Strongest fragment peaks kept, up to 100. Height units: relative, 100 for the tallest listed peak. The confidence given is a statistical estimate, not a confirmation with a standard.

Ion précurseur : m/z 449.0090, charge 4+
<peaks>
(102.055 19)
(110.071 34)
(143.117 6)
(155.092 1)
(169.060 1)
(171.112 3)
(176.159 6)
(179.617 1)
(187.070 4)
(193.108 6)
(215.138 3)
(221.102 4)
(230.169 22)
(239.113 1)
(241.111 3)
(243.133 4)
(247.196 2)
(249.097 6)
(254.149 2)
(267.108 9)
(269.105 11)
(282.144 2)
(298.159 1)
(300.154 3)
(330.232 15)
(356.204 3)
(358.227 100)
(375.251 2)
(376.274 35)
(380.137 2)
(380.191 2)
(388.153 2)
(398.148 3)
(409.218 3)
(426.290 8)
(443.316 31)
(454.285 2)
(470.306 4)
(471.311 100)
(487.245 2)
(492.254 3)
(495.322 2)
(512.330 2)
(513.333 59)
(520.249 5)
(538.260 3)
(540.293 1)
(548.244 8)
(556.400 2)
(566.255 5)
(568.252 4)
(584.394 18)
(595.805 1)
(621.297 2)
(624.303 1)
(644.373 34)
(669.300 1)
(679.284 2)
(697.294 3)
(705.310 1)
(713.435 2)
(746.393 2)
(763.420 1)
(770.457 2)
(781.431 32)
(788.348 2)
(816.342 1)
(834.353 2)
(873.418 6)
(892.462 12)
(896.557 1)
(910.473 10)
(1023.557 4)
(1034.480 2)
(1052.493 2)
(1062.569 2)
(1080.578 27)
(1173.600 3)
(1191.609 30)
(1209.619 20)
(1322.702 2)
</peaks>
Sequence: [TMT6plex]-QILEGLEHMHK[TMT6plex]
Match confidence: 0.99
Close rivals: nothing close
Modifications: a TMT 6/10/11-plex tag on the N-terminus and a TMT 6/10/11-plex tag on K11 | Calculated mass: 1792.0071 Da | Precursor error: -0.1 ppm | Intensity explained: 86% | Bonds covered: 10 of 10 | Neutral mass: 1792.007 Da | Order taken from the database: none
Ion assignments:
102.055	immonium E
110.071	immonium H
143.117	internal-GL-CO
169.060	internal-EG-H2O
171.112	internal-GL
187.070	internal-EG
215.138	internal-LE-CO
230.169	whole tag
239.113	internal-EH-CO
241.111	internal-HM-CO
243.133	internal-LE
249.097	internal-EH-H2O
267.108	internal-EH
269.105	internal-HM
282.144	internal-LEG-H2O
300.154	internal-LEG
330.232	a1
358.227	b1
376.274	y1
380.137	internal-EHM-H2O
380.191	internal-LEH
398.148	internal-EHM
443.316	a2
454.285	b2-NH3
471.311	b2
495.322	y2-H2O
513.333	y2
556.400	a3
584.394	b3
644.373	y3
713.435	b4
763.420	y4-H2O
770.457	b5
781.431	y4
892.462	y5-H2O
910.473	y5
1023.557	y6
1062.569	y7-H2O
1080.578	y7
1191.609	y8-H2O
1209.619	y8
1322.702	y9

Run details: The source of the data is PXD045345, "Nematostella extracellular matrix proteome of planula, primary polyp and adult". Taxonomy: Nematostella vectensis. Sample details: material: decellularized mesoglea (extracellular matrix). Enzyme: trypsin. Source instrument: Q Exactive.